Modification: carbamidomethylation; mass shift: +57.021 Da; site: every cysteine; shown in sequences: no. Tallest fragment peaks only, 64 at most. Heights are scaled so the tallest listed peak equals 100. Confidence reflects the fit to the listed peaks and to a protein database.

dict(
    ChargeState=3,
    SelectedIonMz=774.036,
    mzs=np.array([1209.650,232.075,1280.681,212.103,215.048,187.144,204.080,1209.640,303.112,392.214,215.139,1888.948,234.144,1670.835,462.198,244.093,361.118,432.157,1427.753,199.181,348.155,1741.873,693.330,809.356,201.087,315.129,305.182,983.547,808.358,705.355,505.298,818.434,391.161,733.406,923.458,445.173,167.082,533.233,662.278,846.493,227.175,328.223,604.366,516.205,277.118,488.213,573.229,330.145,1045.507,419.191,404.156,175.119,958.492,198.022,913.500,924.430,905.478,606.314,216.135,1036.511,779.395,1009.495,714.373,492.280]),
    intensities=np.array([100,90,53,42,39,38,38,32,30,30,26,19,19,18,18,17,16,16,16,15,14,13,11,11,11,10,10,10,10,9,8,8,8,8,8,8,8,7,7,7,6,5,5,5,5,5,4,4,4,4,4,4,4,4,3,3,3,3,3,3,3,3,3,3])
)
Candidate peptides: {"ACAEFANEFAPEHLEVISASK": "99%"}
Chemical formula: C102H154N26O34S
Calculated monoisotopic mass: 2319.0841 Da
Intensity explained: 66%
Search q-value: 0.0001
Precursor neutral mass: 2319.086 Da
Fragment matches:
m/z 234.144: y2
m/z 305.182: y3
m/z 392.214: y4
m/z 505.298: y5
m/z 604.366: y6
m/z 733.406: y7
m/z 846.493: y8
m/z 983.547: y9
m/z 492.280: y9^2
m/z 1209.650: y11
m/z 1280.681: y12
m/z 1427.753: y13
m/z 714.373: y13^2
m/z 1670.835: y15
m/z 1741.873: y16
m/z 1888.948: y17
m/z 1009.495: y18^2
m/z 232.075: b2
m/z 303.112: b3
m/z 432.157: b4
m/z 216.135: y2-H2O
m/z 1036.511: y19-NH3^2
m/z 204.080: a2
m/z 404.156: a4
m/z 201.087: AE internal
m/z 244.093: NE internal
m/z 277.118: EF internal
m/z 315.129: ANE internal
m/z 330.145: AEF-H2O internal
m/z 348.155: AEF internal
m/z 361.118: CAE internal
m/z 391.161: NEF internal
m/z 419.191: AEFA internal
m/z 462.198: EFAN internal
m/z 705.355: PEHLEV internal

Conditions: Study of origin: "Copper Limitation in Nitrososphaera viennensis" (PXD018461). Species of origin: Nitrososphaera viennensis EN76. The sample: strain: EN76; material: cells; treatment: copper limitation (TETA chelator); time: 13 days; extract: TRIzol protein extract. Peptides were generated by digestion with trypsin. These spectra were measured on Q Exactive Plus. Where isotope peaks gave a fragment's charge, it was converted to its singly charged m/z.